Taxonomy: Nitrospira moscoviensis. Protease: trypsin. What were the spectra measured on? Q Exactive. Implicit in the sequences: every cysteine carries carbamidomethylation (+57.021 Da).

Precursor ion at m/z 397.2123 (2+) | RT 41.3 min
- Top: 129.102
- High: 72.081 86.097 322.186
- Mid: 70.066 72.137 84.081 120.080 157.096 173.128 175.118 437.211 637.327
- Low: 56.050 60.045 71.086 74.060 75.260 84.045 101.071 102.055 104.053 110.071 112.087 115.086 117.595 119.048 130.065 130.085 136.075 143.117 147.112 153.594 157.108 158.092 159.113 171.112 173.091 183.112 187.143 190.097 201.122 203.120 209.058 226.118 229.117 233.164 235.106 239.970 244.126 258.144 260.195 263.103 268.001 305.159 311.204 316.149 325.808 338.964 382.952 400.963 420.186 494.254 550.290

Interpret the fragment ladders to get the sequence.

Precursor: m/z 397.2123; charge: 2+; neutral mass: 792.410 Da.

y series (read from the C-terminus; start 19.018, water plus a proton):
y1 175.118: +156.100 = R
y2 322.186: +147.068 = F
y3 437.211: +115.025 = D
y4 550.290: +113.079 = L/I
y5 637.327: +87.037 = S
Step from the final y ion to the whole peptide (MH+): 156.09 = possibly R, or G + V

b series, N-terminal end first, starting from the mass of a proton (1.007):
b 157.096: +156.089 = possibly R, or G + V
b 244.126: +87.030 = S

These singly charged ions give only part of the sequence: <gap 156.089>SLDFR. L is written for L/I.

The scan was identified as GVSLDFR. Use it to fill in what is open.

156.089 = GV (calculated 156.090)
Peptide mass: 792.413 Da (calculated).

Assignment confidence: very strong
Fragment ions:
y1 175.118
y2 322.186
y3 437.211
y4 550.290
y5 637.327
b2 157.096
b3 244.126
y1-18 157.108
y1-17 158.092
y2-17 305.159
y3-17 420.186
b3-18 226.118
a2 129.102
SL-28 internal 173.128
SL-18 internal 183.112
SL internal 201.122
LD internal 229.117
DF-28 internal 235.106
DF internal 263.103
SLD internal 316.149
Imm-S 60.045
Imm-V 72.081
Imm-L/I 86.097
Imm-R-17 112.087
Imm-F 120.080